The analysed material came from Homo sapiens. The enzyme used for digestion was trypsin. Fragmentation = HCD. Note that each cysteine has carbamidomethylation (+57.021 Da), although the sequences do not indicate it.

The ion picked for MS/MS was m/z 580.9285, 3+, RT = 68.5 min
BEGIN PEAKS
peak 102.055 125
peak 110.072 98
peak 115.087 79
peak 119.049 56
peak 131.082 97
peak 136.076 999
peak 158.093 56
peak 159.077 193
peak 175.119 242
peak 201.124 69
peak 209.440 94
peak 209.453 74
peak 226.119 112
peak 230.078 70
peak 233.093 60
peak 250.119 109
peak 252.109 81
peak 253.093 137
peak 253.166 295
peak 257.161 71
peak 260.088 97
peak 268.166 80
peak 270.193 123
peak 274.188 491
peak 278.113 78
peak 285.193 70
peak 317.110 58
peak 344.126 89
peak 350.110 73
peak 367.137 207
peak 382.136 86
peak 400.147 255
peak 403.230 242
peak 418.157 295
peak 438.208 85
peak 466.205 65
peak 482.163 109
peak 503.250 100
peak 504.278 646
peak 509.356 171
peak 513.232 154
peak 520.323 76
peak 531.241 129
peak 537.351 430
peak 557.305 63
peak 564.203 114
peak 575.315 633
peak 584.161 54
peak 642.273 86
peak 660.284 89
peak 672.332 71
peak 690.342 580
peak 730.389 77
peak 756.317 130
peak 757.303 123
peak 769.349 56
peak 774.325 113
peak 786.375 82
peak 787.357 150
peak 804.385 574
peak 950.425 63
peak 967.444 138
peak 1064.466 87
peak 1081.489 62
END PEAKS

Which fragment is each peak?
175.119 y1 | 274.188 y2 | 403.230 y3 | 504.278 y4 | 575.315 y5 | 690.342 y6 | 804.385 y7 | 967.444 y8 | 1081.489 y9 | 159.077 b2 | 418.157 b5 | 531.241 b6 | 660.284 b7 | 774.325 b8 | 158.093 y1-NH3 | 257.161 y2-NH3 | 557.305 y5-H2O | 672.332 y6-H2O | 786.375 y7-H2O | 787.357 y7-NH3 | 950.425 y8-NH3 | 1064.466 y9-NH3 | 400.147 b5-H2O | 513.232 b6-H2O | 642.273 b7-H2O | 756.317 b8-H2O | 757.303 b8-NH3 | 131.082 a2 | 503.250 a6 | 230.078 internal ND | 250.119 internal NY-CO | 260.088 internal SGD | 278.113 internal NY | 317.110 internal GSGD | 102.055 immonium E | 136.076 immonium Y

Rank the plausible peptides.
TGSGDIENYNDATQ(deam)VR
Estimated probability: 0.99

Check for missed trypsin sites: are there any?
Zero missed sites.

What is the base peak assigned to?
It is immonium Y at m/z 136.076: the immonium ion of tyrosine.

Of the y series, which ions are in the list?
y1, y2, y3, y4, y5, y6, y7, y8 and y9.